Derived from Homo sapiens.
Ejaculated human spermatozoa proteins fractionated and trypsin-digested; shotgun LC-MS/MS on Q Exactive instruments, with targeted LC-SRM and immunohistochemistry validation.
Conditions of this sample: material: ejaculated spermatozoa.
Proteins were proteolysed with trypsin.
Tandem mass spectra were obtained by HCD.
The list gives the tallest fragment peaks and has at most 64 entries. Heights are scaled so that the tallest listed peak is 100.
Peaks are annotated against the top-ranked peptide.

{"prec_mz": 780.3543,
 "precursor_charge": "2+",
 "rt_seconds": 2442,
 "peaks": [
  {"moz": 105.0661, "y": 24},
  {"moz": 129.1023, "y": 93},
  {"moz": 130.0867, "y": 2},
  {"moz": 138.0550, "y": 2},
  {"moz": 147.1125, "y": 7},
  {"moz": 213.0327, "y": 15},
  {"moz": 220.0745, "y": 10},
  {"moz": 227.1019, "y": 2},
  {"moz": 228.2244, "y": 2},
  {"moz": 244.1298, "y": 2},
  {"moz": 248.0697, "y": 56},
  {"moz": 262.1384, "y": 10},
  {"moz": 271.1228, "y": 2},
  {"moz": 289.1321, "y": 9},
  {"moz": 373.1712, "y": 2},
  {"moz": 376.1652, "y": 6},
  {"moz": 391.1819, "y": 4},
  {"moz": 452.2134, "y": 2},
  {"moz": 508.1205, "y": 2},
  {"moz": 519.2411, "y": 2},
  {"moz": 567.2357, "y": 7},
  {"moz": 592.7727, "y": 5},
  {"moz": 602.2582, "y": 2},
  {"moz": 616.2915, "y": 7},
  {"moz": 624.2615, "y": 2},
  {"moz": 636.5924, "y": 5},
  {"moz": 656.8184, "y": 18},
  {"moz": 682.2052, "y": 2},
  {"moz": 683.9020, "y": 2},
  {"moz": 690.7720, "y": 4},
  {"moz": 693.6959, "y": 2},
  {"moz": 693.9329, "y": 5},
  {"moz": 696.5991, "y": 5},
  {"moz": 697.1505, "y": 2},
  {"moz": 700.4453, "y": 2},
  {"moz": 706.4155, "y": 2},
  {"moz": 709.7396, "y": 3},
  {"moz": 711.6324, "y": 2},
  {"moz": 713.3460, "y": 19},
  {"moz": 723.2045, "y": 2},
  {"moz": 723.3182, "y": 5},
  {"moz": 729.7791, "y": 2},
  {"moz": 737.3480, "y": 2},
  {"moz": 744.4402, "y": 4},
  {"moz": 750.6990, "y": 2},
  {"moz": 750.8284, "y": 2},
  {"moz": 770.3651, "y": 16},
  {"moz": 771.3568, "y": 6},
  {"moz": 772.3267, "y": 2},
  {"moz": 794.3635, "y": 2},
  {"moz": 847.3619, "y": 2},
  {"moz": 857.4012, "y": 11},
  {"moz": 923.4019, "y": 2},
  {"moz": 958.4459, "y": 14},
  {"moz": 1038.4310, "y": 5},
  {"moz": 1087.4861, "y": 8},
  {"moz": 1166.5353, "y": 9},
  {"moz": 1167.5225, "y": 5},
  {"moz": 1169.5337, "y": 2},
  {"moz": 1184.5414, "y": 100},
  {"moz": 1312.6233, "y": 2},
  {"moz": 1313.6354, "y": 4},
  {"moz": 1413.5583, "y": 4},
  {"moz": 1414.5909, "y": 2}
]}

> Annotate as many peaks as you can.
147.1125 (y1 +K), 262.1384 (y2 +D), 391.1819 (y3 +E), 519.2411 (y4 +Q), 616.2915 (y5 +P), 713.3460 (y6 +P), 770.3651 (y7 +G), 857.4012 (y8 +S), 958.4459 (y9 +T), 1087.4861 (y10 +E), 1184.5414 (y11 +P), 592.7727 (y11++), 1312.6233 (y12 +K), 656.8184 (y12++), 248.0697 (b2 +SC(+57.02)), 376.1652 (b3 +K), 602.2582 (b5 +PE), 847.3619 (b8 +TSG), 1169.5337 (b11 +PPQ), 129.1023 (y1-H2O), 130.0867 (y1-NH3), 244.1298 (y2-H2O), 373.1712 (y3-H2O), 1166.5353 (y11-H2O), 1167.5225 (y11-NH3), 772.3267 (b7-H2O), 220.0745 (a2), 771.3568 (precursor-H2O++), 227.1019 (internal-PE), 289.1321 (internal-C(+57.02)K), 452.2134 (internal-PPQE), 567.2357 (internal-PPQED)

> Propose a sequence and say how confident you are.
1) SC(+57.02)KPETSGPPQEDK	99%